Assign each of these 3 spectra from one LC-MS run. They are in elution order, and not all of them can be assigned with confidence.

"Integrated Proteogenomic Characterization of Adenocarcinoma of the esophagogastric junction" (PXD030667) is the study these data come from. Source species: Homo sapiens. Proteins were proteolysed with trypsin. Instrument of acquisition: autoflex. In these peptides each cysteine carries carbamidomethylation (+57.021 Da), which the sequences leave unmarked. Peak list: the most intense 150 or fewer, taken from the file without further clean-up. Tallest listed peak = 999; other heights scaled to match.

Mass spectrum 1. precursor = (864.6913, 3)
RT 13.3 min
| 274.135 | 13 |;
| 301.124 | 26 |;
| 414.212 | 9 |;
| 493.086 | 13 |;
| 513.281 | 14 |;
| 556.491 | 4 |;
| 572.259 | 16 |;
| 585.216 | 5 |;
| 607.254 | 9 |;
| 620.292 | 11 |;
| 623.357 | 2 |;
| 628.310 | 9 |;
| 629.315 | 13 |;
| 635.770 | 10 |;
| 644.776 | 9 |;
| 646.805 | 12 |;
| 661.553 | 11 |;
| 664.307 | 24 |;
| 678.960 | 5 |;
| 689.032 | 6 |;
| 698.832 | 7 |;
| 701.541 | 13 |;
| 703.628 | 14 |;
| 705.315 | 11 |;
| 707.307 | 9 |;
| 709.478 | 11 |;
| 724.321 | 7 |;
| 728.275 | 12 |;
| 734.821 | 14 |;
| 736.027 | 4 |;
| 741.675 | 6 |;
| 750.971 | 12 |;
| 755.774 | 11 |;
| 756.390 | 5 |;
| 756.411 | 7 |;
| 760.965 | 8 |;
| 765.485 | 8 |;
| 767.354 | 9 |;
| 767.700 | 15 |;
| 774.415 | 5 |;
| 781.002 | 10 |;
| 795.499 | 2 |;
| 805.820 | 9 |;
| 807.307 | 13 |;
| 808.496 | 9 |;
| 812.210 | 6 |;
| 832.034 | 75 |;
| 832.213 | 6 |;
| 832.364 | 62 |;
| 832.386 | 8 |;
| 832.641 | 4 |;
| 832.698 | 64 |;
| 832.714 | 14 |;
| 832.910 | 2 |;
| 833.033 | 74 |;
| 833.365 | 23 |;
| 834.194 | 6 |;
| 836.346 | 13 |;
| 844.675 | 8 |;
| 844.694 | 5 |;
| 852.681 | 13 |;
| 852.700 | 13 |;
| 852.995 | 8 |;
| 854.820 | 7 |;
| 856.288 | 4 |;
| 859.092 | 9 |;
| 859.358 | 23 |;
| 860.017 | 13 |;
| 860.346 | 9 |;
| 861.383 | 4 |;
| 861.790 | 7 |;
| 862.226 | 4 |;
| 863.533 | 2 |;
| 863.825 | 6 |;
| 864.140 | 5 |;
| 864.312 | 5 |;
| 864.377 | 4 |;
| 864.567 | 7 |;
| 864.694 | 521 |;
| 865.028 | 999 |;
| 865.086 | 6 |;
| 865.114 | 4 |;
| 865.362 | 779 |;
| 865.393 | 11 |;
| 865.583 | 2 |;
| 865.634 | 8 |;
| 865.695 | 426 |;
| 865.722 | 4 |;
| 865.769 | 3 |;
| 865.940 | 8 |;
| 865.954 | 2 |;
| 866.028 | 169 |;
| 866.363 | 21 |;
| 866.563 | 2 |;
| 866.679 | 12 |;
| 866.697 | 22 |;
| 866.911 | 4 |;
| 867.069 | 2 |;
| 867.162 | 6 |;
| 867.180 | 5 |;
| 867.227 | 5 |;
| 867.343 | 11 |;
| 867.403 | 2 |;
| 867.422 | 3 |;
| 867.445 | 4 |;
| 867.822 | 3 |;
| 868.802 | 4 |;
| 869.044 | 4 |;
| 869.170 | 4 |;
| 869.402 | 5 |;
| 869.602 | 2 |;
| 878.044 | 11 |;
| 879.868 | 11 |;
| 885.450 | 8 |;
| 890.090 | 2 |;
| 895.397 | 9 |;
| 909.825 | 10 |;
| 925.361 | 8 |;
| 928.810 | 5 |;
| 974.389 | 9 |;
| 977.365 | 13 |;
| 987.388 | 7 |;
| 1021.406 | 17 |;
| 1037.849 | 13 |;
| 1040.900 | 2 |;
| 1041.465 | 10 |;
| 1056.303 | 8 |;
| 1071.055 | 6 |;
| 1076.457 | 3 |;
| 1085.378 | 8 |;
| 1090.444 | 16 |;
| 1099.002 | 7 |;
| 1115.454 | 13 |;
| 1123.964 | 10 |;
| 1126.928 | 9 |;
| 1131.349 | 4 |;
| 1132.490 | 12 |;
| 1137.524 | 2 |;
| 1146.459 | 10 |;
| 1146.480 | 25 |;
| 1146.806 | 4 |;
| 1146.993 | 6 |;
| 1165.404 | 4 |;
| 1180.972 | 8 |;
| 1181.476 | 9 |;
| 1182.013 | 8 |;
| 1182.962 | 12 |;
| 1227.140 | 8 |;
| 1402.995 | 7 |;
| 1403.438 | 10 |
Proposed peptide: YHLVDKEHDS(ph)AEGSHTSGQSN(deam)GR - 45%
Precursor neutral mass: 2591.052 Da
Ion assignments: b2 = 301.124 | b3 = 414.212 | b4 = 513.281 | b5 = 628.310 | y13-H2O++ = 635.770 | y13++ = 644.776 | y14++ = 728.275 | b6 = 756.411 | parent-H3PO4+++ = 832.034 | parent-H3PO4+++ 13C = 832.364 | parent-H3PO4+++ 13C2 = 832.698 | parent-H3PO4+++ 13C3 = 833.033 | parent+++ = 864.694 | parent+++ 13C = 865.028 | parent+++ 13C2 = 865.362 | b7-H2O = 867.445 | b7 = 885.450 | y17-H2O++ = 909.825 | y18-NH3++ = 974.389 | b17++ = 987.388 | b9 = 1137.524 | y21++ = 1146.480 | b21++ = 1180.972 | b21++ 13C = 1181.476

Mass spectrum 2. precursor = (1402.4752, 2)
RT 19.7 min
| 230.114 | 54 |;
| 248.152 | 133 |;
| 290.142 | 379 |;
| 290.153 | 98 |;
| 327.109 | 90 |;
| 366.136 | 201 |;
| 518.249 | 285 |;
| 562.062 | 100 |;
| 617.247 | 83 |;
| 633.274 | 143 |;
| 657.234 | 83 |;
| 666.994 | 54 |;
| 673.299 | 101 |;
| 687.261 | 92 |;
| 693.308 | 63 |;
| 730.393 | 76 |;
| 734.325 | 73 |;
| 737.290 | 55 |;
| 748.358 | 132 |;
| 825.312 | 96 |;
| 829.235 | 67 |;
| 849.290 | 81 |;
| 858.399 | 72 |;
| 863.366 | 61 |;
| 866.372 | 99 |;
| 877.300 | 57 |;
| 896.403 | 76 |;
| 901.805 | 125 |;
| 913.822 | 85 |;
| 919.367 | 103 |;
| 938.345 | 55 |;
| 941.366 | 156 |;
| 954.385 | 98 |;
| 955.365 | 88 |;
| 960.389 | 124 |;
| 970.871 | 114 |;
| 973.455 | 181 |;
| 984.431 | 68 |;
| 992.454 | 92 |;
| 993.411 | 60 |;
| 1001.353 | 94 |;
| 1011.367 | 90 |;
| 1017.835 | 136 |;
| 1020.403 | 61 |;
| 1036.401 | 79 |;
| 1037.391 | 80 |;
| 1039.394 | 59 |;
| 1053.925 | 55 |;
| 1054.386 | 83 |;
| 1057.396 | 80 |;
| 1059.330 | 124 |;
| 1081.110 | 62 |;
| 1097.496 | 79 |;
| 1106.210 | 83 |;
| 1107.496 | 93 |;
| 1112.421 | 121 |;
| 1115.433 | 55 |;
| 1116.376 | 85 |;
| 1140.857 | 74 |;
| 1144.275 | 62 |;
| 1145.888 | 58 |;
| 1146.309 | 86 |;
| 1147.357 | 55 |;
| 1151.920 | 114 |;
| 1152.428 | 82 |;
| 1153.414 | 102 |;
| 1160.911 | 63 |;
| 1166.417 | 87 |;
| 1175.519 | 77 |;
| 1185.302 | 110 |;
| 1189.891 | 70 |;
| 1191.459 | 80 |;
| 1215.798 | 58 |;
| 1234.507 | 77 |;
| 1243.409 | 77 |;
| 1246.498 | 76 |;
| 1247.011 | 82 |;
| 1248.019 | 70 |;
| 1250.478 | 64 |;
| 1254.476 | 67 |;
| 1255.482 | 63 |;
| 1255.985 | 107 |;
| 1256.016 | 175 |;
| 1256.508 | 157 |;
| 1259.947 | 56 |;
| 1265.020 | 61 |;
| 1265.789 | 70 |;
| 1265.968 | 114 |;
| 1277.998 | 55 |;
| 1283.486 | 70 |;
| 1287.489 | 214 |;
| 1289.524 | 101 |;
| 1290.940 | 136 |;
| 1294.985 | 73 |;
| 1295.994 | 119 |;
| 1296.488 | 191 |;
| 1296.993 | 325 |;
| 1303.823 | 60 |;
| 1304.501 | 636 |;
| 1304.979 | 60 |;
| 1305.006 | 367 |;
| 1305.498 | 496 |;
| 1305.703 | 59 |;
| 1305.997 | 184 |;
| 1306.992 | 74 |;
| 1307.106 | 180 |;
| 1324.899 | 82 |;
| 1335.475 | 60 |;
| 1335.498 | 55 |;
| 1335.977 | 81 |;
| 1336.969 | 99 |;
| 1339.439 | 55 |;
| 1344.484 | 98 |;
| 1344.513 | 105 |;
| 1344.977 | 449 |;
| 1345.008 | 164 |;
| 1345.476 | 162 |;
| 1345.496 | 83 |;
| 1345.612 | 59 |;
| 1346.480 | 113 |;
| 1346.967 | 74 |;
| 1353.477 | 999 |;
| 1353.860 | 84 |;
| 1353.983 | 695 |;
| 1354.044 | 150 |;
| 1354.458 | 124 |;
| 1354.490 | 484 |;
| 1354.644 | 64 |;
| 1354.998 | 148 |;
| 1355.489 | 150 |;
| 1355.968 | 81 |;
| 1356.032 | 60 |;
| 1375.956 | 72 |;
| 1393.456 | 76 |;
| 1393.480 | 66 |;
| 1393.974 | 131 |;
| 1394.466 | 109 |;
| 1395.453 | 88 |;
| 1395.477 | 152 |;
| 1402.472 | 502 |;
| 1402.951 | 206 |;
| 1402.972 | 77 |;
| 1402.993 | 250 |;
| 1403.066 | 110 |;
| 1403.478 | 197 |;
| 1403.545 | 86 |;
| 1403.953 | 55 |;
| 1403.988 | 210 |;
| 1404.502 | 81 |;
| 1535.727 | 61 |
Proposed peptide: EGEAAGGDHETES(ph)T(ph)S(ph)DKETDIDDR - 45% / EGEAAGGDHET(ph)ES(ph)TS(ph)DKETDIDDR - 15% / EGEAAGGDHET(ph)EST(ph)S(ph)DKETDIDDR - 10%
Localization is not certain.
Precursor neutral mass: 2802.936 Da
Ion assignments (first sequence): y2 = 290.142 | y4 = 518.249 | y5 = 633.274 | b8 = 687.261 | y6 = 734.325 | y7 = 863.366 | y14-H3PO4++ = 877.300 | y8-H2O = 973.455 | b11-H2O = 1036.401 | b11 = 1054.386 | y16++ = 1059.330 | y10-H3PO4 = 1175.519 | parent-H3PO4++ = 1353.477 | parent-H3PO4++ 13C = 1353.983 | parent-H3PO4++ 13C2 = 1354.490 | parent-H3PO4++ 13C3 = 1354.998 | parent-H2O++ = 1393.480 | parent-H2O++ 13C = 1393.974 | parent-H2O++ 13C2 = 1394.466

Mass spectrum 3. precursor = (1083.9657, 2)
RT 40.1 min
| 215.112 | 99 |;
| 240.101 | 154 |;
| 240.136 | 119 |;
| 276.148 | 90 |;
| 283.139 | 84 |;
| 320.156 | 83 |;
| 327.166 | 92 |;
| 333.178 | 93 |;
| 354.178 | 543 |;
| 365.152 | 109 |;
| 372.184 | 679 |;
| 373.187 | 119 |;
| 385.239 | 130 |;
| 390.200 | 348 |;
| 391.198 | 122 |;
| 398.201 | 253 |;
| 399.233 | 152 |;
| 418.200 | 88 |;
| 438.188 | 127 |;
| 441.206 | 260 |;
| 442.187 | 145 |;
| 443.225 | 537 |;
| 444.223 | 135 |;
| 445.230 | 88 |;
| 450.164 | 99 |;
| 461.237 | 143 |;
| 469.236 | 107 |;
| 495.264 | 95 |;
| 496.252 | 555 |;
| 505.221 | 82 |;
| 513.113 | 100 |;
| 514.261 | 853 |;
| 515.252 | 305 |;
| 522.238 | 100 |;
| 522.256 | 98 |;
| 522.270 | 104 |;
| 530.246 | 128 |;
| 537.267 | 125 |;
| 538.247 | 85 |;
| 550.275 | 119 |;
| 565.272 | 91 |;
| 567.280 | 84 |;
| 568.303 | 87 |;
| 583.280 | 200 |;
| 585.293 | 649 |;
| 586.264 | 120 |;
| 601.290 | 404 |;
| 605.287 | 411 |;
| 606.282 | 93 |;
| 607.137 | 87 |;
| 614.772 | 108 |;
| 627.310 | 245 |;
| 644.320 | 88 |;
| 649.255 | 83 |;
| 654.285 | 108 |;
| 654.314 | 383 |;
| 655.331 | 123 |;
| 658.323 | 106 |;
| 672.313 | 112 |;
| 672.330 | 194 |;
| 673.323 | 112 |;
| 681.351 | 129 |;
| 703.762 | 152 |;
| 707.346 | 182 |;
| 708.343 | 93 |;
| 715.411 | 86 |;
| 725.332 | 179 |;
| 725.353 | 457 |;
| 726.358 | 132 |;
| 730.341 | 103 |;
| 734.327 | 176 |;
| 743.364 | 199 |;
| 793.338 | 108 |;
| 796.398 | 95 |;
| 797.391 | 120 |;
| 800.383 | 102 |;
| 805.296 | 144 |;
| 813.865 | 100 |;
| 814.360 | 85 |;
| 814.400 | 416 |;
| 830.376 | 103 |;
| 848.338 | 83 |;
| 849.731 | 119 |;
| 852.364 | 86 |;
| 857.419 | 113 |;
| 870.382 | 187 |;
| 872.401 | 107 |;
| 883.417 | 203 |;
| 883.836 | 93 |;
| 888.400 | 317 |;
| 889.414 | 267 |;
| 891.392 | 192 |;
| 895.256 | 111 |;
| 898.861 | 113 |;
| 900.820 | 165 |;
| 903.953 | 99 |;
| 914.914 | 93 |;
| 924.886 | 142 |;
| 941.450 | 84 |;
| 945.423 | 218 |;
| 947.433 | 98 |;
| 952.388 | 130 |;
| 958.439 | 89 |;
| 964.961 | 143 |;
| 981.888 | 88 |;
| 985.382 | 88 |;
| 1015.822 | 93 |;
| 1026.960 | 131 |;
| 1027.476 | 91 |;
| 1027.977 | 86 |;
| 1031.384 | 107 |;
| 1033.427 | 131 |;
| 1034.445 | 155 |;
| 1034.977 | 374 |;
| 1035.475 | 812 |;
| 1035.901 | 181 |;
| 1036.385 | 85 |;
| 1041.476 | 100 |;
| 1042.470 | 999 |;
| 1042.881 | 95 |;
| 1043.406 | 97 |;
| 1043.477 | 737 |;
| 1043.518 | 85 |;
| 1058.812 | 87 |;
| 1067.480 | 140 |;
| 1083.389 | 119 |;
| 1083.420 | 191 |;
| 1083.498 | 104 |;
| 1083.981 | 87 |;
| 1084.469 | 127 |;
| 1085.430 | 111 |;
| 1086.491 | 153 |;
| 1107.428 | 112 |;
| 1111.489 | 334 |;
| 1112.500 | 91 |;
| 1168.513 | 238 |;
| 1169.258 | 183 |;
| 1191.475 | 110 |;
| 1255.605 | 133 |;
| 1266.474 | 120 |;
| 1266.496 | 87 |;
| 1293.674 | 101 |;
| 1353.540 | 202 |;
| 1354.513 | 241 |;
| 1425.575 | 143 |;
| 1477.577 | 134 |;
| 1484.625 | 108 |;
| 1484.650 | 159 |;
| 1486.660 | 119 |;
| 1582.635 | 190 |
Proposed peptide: AAASAAAASAASGS(ph)PGPGEGSAGGEK - 98%
Molecular formula: C83H136N27O39P
Precursor neutral mass: 2165.917 Da
Ion assignments: b4-H2O = 283.139 | y3 = 333.178 | b5-H2O = 354.178 | b5 = 372.184 | b5 13C = 373.187 | y4 = 390.200 | b6 = 443.225 | y5 = 461.237 | b7-H2O = 496.252 | b7 = 514.261 | y6-H2O = 530.246 | b8-H2O = 567.280 | b8 = 585.293 | y7 = 605.287 | b9-H2O = 654.314 | b9 = 672.330 | b10-H2O = 725.353 | b10-H2O 13C = 726.358 | y8 = 734.327 | b10 = 743.364 | b11-H2O = 796.398 | y20-H3PO4++ = 813.865 | y20-H3PO4++ 13C = 814.360 | b11 = 814.400 | y10-H2O = 870.382 | b12-H2O = 883.417 | y10 = 888.400 | y22-H2O++ = 924.886 | y11 = 945.423 | b13 = 958.439 | b14-H3PO4 = 1027.476 | parent-H3PO4++ = 1034.977 | parent-H3PO4++ 13C = 1035.475 | y12 = 1042.470 | y12 13C = 1043.477 | b14-H2O = 1107.428 | y13-H3PO4 = 1111.489 | y13-H3PO4 13C = 1112.500 | y14-H3PO4 = 1168.513 | y13-H2O = 1191.475 | y14 = 1266.496 | y15 = 1353.540 | y17-H2O = 1477.577 | y18-H3PO4 = 1484.650 | y18 = 1582.635